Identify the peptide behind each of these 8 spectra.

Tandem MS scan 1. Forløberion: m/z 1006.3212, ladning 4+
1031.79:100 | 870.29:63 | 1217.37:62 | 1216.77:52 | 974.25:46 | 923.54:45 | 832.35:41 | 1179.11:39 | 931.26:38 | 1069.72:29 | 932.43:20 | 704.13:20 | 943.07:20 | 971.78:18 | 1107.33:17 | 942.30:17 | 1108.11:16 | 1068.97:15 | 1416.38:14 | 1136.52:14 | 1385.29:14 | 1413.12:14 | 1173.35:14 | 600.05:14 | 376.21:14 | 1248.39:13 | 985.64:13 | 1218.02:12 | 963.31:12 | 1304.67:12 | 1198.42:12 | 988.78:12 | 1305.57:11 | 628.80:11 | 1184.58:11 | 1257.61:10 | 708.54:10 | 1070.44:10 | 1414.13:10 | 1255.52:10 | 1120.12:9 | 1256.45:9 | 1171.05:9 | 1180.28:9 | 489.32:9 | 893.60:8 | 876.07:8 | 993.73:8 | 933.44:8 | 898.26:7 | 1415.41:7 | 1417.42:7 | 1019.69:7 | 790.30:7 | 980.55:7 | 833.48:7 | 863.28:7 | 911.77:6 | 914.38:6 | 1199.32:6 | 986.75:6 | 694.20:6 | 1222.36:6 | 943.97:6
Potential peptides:
* [+229.1629]-GAASHALPSALSIPHTAILVTGAQLC[+57.0215]GPAVNLSQIK[+229.1629] 90%
Ion assignments: 974.25 = b28³⁺ | 832.35 = b24³⁺ | 931.26 = y6 | 932.43 = y6 iso1 | 704.13 = y4 | 942.30 = b27³⁺ | 1068.97 = b20²⁺ | 1413.12 = b27²⁺ | 376.21 = y1 | 963.31 = b18²⁺ | 1198.42 = y9 | 1255.52 = y10 | 1256.45 = y10 iso1 | 489.32 = y2 | 1415.41 = y11 | 1019.69 = b19²⁺ | 914.38 = y6-NH3 | 1199.32 = y9 iso1 | 1222.36 = y34³⁺

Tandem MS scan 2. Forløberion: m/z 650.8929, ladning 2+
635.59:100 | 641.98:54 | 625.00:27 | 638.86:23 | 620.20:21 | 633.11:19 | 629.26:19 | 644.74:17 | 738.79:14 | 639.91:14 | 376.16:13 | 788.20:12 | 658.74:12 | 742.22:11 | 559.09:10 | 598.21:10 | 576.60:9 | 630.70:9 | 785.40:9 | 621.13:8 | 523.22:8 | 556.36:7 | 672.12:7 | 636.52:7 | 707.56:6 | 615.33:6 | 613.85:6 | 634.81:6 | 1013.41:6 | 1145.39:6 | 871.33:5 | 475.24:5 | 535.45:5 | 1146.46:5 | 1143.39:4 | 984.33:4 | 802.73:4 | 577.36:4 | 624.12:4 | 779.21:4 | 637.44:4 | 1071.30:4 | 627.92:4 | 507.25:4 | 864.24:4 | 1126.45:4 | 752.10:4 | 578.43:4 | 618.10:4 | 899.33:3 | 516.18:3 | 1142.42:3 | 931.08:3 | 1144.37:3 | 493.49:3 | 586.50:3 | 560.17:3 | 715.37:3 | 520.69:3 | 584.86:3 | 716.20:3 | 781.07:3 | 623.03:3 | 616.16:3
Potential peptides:
* [+229.1629]-SLELLNNIR 99%
Ion assignments: 641.98 = precursor-H2O²⁺ | 629.26 = y5 | 742.22 = y6 | 559.09 = b3 | 785.40 = b5 | 672.12 = b4 | 1013.41 = b7 | 984.33 = y8 | 1126.45 = b8 | 899.33 = b6 | 516.18 = y4 | 560.17 = b3 iso1

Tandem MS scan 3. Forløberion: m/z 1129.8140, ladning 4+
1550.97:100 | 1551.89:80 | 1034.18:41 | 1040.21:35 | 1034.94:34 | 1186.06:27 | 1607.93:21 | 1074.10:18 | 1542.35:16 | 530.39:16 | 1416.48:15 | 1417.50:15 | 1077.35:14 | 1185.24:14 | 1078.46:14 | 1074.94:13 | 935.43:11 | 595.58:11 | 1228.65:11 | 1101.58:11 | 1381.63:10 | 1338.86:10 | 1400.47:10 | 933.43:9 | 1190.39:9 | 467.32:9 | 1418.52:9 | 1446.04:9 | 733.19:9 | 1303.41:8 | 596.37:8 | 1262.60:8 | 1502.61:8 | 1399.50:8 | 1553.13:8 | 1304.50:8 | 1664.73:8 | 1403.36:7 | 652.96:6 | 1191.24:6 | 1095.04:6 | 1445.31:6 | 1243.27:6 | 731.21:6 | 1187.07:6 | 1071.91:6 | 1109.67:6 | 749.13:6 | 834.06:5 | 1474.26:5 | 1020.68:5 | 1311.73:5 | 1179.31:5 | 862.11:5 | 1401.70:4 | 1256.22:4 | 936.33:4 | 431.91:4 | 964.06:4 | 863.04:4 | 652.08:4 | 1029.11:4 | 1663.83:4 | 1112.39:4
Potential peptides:
* [+229.1629]-VMEC[+57.0215]LASGILLPGGPGLHDPC[+57.0215]ERDPTDALSYMTTQQK[+229.1629] 99%
Ion assignments: 1550.97 = y26²⁺ | 1034.18 = y26³⁺ | 1040.21 = b27³⁺ | 1186.06 = y18²⁺ | 1074.10 = b19²⁺ | 1416.48 = b11 | 1417.50 = b11 iso1 | 1077.35 = b8 | 935.43 = b24³⁺ | 1381.63 = y10-H2O | 933.43 = b6 | 1190.39 = b9 | 733.19 = y4 | 1303.41 = b10 | 1502.61 = y25²⁺ | 1399.50 = y10 | 1304.50 = b10 iso1 | 1191.24 = b9 iso1 | 1445.31 = y23²⁺ | 1243.27 = y19²⁺ | 731.21 = b4-H2O | 1071.91 = y27³⁺ | 1109.67 = y28³⁺ | 749.13 = b4 | 862.11 = b5 | 1663.83 = y28²⁺

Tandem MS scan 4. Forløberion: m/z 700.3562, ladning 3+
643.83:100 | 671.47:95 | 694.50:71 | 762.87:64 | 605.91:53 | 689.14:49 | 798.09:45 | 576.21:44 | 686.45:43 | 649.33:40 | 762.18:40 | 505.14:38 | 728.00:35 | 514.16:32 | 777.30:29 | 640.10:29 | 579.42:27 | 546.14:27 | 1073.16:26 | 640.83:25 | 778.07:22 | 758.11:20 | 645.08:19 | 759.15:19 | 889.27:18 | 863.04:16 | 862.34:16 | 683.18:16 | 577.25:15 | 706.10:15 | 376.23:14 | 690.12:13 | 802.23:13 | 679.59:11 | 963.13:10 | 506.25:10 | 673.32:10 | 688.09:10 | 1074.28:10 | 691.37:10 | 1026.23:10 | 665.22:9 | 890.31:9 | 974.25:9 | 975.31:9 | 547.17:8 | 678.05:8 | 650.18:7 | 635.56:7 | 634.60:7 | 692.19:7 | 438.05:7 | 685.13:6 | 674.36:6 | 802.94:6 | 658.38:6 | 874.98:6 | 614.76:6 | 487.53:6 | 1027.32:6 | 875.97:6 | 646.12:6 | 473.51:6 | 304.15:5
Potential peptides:
* [+229.1629]-FSAAC[+57.0215]NFSNILVNQER 90%
Ion assignments: 671.47 = b10²⁺ | 694.50 = precursor-H2O³⁺ | 605.91 = b4 or b9-H2O²⁺ | 728.00 = b11²⁺ | 777.30 = b12²⁺ | 546.14 = y4 | 758.11 = y6 | 889.27 = b14-H2O²⁺ | 963.13 = b15²⁺ | 547.17 = y4 iso1 | 614.76 = b9²⁺

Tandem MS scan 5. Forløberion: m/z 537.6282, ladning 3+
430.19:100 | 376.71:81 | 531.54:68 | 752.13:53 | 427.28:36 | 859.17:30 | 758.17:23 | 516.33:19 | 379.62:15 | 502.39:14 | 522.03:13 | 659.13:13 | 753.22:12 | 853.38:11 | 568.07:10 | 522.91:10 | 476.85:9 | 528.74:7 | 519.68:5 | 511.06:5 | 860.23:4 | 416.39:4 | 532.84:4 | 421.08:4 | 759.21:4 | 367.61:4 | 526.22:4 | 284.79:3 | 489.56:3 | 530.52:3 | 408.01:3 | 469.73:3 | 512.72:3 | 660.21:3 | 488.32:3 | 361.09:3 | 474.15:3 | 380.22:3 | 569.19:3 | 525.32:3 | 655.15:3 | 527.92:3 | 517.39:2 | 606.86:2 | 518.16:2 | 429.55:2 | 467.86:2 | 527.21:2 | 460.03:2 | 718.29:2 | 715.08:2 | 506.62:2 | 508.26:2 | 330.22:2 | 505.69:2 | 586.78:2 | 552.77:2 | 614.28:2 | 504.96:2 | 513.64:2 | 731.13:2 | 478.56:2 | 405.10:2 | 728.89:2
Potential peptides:
* [+229.1629]-NDSIVTPSPPQAR 99%
Ion assignments: 430.19 = b6²⁺ | 376.71 = y7²⁺ | 531.54 = precursor-H2O³⁺ | 752.13 = y7 | 427.28 = y8²⁺ | 859.17 = b6 | 758.17 = b5 | 379.62 = b5²⁺ | 522.03 = b8²⁺ | 659.13 = b4 | 753.22 = y7 iso1 | 853.38 = y8 | 568.07 = y5 | 476.85 = y9²⁺ | 860.23 = b6 iso1 | 759.21 = b5 iso1 | 660.21 = b4 iso1 | 569.19 = y5 iso1 | 655.15 = y6

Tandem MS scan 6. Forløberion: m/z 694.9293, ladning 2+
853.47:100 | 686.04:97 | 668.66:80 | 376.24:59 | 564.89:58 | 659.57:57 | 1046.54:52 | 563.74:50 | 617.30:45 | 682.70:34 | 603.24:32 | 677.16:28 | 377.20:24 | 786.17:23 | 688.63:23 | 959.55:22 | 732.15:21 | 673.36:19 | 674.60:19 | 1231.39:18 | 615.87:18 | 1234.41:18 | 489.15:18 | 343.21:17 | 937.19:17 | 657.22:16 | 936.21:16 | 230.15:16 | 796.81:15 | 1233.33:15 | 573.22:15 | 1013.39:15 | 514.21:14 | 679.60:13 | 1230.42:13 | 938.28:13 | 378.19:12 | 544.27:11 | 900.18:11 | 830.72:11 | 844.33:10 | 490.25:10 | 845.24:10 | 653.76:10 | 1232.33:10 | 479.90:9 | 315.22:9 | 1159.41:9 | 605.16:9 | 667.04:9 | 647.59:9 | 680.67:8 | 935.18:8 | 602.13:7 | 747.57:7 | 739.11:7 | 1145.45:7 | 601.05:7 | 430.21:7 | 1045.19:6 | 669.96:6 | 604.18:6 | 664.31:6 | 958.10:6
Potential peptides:
* [+229.1629]-ISNLENLK[+229.1629] 99%
Ion assignments: 686.04 = precursor-H2O²⁺ | 376.24 = y1 | 1046.54 = y7 | 603.24 = y3 | 786.17 = b5 | 959.55 = y6 | 732.15 = y4 | 489.15 = y2 | 343.21 = b1 | 657.22 = b4 | 1013.39 = b7 | 544.27 = b3 | 315.22 = a1 | 430.21 = b2 | 604.18 = y3 iso1

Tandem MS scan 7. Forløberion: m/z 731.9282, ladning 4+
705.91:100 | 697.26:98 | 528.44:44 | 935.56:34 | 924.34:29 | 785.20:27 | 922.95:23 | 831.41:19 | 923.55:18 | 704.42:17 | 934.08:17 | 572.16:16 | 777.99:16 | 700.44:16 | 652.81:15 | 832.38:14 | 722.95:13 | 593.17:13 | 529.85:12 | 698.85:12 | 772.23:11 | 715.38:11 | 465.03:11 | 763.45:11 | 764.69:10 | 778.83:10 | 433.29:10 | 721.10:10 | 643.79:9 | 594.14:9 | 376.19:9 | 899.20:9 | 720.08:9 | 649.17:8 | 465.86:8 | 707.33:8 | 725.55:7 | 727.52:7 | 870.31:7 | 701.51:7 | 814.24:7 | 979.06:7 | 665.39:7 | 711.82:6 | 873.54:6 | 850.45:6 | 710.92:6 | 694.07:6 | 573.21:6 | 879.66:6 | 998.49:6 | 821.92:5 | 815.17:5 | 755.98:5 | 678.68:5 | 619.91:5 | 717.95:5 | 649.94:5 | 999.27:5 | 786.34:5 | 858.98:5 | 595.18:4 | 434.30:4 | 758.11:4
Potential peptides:
* [+229.1629]-SLPQREDLEVELVEEK[+229.1629]PVK[+229.1629] 99%
Ion assignments: 528.44 = b7²⁺ | 935.56 = y12²⁺ | 923.55 = b6-NH3 | 934.08 = b14²⁺ | 700.44 = y8²⁺ | 529.85 = y5²⁺ | 698.85 = b10²⁺ | 763.45 = b11²⁺ | 376.19 = y1 | 998.49 = b15²⁺

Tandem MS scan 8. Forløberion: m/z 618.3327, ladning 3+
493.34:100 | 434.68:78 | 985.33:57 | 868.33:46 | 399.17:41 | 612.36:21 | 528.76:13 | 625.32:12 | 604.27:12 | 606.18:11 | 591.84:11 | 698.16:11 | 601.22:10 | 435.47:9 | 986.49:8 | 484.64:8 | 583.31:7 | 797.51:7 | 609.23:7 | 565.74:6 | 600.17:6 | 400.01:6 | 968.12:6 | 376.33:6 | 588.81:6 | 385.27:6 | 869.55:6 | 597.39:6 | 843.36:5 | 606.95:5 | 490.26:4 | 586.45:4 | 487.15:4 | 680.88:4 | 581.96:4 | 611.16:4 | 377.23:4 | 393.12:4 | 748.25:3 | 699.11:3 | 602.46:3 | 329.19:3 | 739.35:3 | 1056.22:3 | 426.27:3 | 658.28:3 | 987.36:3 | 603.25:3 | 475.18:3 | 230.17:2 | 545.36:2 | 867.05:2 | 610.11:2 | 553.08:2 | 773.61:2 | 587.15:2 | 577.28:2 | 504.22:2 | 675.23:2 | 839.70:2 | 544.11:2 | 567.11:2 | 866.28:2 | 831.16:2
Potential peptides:
* [+229.1629]-ASVPNVAPGNINGGGGSR 90%
Ion assignments: 493.34 = y11²⁺ | 434.68 = b7²⁺ | 985.33 = y11 | 868.33 = b7 | 399.17 = b6²⁺ | 612.36 = precursor-H2O³⁺ | 528.76 = y12²⁺ | 625.32 = b11²⁺ | 604.27 = y7 | 698.16 = b5 | 986.49 = y11 iso1 | 797.51 = b6 | 490.26 = y6 | 487.15 = b3 | 699.11 = b5 iso1 | 739.35 = b14²⁺

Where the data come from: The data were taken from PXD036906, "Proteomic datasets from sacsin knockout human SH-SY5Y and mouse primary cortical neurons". Organism of origin: Mus musculus. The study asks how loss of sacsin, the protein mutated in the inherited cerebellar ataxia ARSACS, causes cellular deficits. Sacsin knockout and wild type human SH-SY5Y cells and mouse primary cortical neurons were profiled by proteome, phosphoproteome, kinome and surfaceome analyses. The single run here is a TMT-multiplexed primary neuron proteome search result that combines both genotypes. The enzyme used for digestion was trypsin. How were the ions fragmented? By CID. Fragments were measured at unit resolution, so match them within 0.5 m/z.